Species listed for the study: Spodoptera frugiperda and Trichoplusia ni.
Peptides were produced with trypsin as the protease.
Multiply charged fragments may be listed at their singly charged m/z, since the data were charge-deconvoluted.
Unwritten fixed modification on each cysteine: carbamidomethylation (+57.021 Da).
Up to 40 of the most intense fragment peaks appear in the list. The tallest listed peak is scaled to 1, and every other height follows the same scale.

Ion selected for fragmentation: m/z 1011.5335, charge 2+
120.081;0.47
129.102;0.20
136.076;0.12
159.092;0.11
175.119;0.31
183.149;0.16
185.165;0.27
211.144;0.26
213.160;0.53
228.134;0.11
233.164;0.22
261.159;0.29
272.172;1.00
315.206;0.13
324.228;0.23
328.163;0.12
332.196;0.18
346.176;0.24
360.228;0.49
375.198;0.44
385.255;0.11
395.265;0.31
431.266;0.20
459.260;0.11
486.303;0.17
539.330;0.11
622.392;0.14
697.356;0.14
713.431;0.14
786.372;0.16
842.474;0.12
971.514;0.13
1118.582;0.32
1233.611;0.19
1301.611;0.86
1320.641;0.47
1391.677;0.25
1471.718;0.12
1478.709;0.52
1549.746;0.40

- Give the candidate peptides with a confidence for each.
  LVFLASASDFEENITIPR, 0.99

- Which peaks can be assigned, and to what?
  175.119 = y1 +R | 272.172 = y2 +P | 385.255 = y3 +I | 486.303 = y4 +T | 713.431 = y6 +NI | 842.474 = y7 +E | 971.514 = y8 +E | 1118.582 = y9 +F | 1233.611 = y10 +D | 1320.641 = y11 +S | 1391.677 = y12 +A | 1478.709 = y13 +S | 1549.746 = y14 +A | 213.160 = b2 +LV | 360.228 = b3 +F | 185.165 = a2 | 183.149 = IP-28 internal | 211.144 = IP internal | 228.134 = NI internal | 233.164 = FL-28 internal | 261.159 = FL internal | 332.196 = FLA internal | 431.266 = VFLA internal | 120.081 = immonium F

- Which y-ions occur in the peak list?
  y1, y2, y3, y4, y6, y7, y8, y9, y10, y11, y12, y13 and y14.